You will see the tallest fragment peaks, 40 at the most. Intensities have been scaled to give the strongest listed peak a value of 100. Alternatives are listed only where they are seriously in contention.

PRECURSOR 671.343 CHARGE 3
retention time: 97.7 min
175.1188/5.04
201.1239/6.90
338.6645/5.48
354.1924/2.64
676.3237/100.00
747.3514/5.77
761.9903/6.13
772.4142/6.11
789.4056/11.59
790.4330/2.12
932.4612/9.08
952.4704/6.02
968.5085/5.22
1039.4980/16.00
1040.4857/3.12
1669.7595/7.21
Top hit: AM(+15.99)TWQLLLSYLPTSSER
How sure: fairly confident, 90%
Elemental formula: C90H142N22O28S
Explained intensity: 79%
Observed mass: 2011.007 Da
Stretches of unproven order: A1-L6, P12-E16
Assignments:
| m/z | ion |
|---|---|
| 175.1188 | y1 |
| 201.1239 | int. LS |
| 338.6645 | y6++ |
| 676.3237 | y6 |
| 747.3514 | b6 |
| 789.4056 | y7 |
| 952.4704 | y8 |
| 1039.4980 | y9 |

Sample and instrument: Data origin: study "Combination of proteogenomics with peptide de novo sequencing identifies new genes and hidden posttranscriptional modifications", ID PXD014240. The biological material was derived from Sordaria macrospora. Experimental condition: strain: R19027 (wild type); genotype: wild type; genome: PRJNA391581; material: mycelium; time: 7 days; medium: BMM liquid medium; method: trypsin digestion, pH 8. The protease here was trypsin.